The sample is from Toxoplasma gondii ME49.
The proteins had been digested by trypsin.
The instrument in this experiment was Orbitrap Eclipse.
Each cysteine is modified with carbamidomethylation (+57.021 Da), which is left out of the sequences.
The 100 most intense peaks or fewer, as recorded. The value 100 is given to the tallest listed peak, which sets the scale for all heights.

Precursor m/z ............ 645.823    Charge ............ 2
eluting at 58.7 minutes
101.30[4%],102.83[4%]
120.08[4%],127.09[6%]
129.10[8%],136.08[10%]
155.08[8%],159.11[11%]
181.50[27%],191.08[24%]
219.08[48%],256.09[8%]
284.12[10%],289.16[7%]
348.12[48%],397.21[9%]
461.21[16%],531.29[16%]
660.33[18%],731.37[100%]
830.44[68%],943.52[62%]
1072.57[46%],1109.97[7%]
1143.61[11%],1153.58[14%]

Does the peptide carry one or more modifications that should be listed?
Yes. Mods: oxidation on M1.

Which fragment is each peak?
289.16 is y2, 531.29 is y4, 660.33 is y5, 731.37 is y6, 830.44 is y7, 943.52 is y8, 1072.57 is y9, 1143.61 is y10, 219.08 is b2, 348.12 is b3, 461.21 is b4, 155.08 is b2-CH4SO, 284.12 is b3-CH4SO, 397.21 is b4-CH4SO, 191.08 is a2

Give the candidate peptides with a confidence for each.
M(+15.99)AELVAELENR, confident, 99%

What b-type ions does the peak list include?
b2, b3 and b4.

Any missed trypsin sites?
It has none.

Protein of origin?
Zinc knuckle domain-containing protein (TGME49_218358, A0A125YVH5), residues 163 to 173.

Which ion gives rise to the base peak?
It is y6 at m/z 731.37: the last 6 residues (AELENR), charge 1+.